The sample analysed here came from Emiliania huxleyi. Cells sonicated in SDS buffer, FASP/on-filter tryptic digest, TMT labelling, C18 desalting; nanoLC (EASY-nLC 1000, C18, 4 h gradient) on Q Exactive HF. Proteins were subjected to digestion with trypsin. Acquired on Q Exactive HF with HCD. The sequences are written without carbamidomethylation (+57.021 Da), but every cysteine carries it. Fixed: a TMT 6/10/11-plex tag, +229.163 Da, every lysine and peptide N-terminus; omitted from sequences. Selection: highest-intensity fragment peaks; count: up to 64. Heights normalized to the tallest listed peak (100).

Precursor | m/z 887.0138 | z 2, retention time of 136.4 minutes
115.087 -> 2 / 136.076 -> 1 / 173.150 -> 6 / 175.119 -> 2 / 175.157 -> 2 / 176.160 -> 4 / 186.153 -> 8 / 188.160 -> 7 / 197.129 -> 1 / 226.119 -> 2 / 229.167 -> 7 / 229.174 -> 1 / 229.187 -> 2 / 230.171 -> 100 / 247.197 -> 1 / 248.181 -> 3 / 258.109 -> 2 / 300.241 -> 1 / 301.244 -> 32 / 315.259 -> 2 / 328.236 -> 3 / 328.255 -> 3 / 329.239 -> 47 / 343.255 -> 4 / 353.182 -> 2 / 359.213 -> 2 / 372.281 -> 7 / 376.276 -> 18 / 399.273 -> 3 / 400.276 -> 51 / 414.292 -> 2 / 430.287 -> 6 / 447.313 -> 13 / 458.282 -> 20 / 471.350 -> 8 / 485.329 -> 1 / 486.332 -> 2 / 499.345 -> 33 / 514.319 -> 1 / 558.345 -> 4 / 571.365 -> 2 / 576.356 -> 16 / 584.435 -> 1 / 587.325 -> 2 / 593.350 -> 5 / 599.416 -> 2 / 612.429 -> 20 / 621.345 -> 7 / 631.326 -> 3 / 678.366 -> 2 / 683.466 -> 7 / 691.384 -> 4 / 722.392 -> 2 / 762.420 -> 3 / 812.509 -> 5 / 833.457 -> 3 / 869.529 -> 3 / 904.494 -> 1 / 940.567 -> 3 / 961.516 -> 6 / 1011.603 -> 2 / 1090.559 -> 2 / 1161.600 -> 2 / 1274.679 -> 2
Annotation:
* 376.276 = y1 +K
* 447.313 = y2 +A
* 576.356 = y3 +E
* 691.384 = y4 +D
* 762.420 = y5 +A
* 833.457 = y6 +A
* 904.494 = y7 +A
* 961.516 = y8 +G
* 1090.559 = y9 +E
* 1161.600 = y10 +A
* 1274.679 = y11 +L
* 329.239 = b1 +V
* 400.276 = b2 +A
* 499.345 = b3 +V
* 612.429 = b4 +L
* 683.466 = b5 +A
* 812.509 = b6 +E
* 869.529 = b7 +G
* 940.567 = b8 +A
* 1011.603 = b9 +A
* 430.287 = y2-NH3
* 558.345 = y3-H2O
* 678.366 = y12-H2O++
* 301.244 = a1
* 372.281 = a2
* 471.350 = a3
* 584.435 = a4
* 258.109 = AEG internal
* 230.171 = whole tag
Matches:
- VAVLAEGAAADEAK - 99%
Modifications: only the fixed ones
Formula: C72[13C]8H135N17[15N]2O25
Monoisotopic mass: 1772.0086 Da
Share of listed intensity explained: 77%
Species: Emiliania huxleyi
Observed mass: 1772.013 Da